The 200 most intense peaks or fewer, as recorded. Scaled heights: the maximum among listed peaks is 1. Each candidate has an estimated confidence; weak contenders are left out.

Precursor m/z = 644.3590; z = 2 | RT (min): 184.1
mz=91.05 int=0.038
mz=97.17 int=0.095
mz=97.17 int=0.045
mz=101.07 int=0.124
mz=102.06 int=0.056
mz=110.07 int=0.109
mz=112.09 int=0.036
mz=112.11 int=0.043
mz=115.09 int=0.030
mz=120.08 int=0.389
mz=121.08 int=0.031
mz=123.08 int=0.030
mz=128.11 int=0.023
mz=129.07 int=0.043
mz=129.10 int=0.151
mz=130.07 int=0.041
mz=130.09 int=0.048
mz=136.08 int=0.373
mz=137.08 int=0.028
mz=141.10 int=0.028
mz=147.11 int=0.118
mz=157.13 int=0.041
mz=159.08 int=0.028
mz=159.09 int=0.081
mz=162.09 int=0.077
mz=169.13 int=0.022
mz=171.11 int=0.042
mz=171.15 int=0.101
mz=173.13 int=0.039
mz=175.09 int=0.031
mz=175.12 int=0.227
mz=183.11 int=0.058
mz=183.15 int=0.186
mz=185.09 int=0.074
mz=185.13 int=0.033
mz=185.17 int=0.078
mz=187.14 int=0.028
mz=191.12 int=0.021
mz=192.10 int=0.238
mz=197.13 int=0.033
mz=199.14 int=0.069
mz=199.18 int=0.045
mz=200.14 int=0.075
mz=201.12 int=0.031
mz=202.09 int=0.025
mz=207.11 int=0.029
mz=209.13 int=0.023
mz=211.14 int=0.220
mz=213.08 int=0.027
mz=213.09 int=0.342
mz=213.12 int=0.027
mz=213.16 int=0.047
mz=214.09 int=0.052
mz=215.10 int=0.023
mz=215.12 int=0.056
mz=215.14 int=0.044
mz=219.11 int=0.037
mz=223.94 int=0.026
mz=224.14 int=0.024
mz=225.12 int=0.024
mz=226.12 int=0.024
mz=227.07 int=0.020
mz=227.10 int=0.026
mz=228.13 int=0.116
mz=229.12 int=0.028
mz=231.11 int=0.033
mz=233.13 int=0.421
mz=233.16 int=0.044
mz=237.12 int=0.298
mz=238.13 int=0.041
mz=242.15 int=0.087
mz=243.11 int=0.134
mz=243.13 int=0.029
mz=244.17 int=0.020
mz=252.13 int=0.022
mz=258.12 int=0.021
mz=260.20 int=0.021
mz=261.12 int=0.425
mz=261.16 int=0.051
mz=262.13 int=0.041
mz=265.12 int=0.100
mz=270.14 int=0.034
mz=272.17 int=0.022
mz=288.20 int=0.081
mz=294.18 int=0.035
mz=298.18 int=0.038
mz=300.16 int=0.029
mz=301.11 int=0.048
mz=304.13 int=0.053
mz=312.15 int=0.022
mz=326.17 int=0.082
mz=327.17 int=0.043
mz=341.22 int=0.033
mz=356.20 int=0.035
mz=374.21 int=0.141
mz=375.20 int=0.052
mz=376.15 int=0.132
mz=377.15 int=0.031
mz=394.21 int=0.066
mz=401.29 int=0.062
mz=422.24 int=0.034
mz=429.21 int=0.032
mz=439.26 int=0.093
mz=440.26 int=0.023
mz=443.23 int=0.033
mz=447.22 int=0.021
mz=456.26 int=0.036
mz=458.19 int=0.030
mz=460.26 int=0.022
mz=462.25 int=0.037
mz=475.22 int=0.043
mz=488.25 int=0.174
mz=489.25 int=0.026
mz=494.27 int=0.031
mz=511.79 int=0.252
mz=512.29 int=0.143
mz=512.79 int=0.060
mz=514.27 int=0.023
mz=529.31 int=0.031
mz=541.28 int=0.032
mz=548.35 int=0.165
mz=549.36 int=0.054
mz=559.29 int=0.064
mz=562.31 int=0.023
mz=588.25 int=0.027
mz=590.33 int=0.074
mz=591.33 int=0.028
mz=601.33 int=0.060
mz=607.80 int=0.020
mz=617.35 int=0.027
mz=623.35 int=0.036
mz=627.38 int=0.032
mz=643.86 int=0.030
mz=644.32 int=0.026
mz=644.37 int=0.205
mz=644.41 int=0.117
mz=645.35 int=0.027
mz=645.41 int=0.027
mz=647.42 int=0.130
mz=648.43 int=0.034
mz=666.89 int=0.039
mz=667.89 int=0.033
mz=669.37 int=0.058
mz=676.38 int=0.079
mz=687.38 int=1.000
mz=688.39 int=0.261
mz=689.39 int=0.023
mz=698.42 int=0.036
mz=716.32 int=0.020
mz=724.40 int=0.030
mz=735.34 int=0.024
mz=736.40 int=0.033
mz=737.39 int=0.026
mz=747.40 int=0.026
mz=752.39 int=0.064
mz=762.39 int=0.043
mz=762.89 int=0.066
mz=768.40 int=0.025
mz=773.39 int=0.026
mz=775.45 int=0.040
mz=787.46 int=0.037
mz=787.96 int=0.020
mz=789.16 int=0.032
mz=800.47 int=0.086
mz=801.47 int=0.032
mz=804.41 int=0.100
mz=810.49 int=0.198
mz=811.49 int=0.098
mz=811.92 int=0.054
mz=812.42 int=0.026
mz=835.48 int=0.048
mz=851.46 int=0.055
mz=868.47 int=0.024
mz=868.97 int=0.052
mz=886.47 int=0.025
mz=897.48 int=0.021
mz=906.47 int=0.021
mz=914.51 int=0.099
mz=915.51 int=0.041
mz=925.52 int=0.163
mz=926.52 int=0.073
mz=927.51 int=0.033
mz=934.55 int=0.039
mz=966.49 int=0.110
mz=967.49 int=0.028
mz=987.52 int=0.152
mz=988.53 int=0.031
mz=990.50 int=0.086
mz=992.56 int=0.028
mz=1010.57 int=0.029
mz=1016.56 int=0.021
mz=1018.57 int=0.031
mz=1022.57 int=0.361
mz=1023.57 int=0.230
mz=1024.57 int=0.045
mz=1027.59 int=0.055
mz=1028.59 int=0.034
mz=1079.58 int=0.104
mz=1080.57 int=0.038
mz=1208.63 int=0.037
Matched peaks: y6+ = 687.38 | b2+ = 261.12 | a2+ = 233.13 | immonium F = 120.08 | y6+ isotope = 688.39 | b4+ = 488.25 | y1-H2O+ = 129.10 | b3+ = 374.21 | b2-H2O+ = 243.11 | immonium Q = 101.07 | y1+ = 147.11 | y8+ = 914.51 | y7+ = 800.47 | y5+ = 590.33 | int. PPAQ = 394.21 | b5+ = 601.33 | y9+ = 1027.59 | int. FLN = 375.20 | y1-NH3+ = 130.09 | b2+ isotope = 262.13 | y8+ isotope = 915.51 | y2+ = 294.18 | b3-H2O+ = 356.20 | y3+ = 422.24 | y9+ isotope = 1028.59 | int. LNI = 341.22 | int. PPAQF = 541.28 | y7+ isotope = 801.47 | immonium F isotope = 121.08 | y9-NH3+ = 1010.57 | y5+ isotope = 591.33 | b4+ isotope = 489.25 | y6+ 2nd isotope = 689.39 | a4+ = 460.26 | y8-NH3+ = 897.48
Proposed peptides:
  [Acetyl]-AFLNIPPAQFK: 0.85
Calculated mass: 1286.7023 Da | Share of listed intensity explained: 30% | Species: Drosophila melanogaster | Neutral mass: 1286.703 Da

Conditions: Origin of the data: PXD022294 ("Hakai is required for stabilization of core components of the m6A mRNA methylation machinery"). The origin of the sample is Drosophila melanogaster. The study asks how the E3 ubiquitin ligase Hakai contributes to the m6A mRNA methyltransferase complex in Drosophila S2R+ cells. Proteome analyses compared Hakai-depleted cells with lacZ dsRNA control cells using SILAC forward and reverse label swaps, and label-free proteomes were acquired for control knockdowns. Sample conditions: strain: S2R+; material: cells; genotype: control knockdown (lacZ dsRNA). The sample was digested using trypsin. Tandem mass spectra were obtained on Q Exactive Plus by means of HCD fragmentation.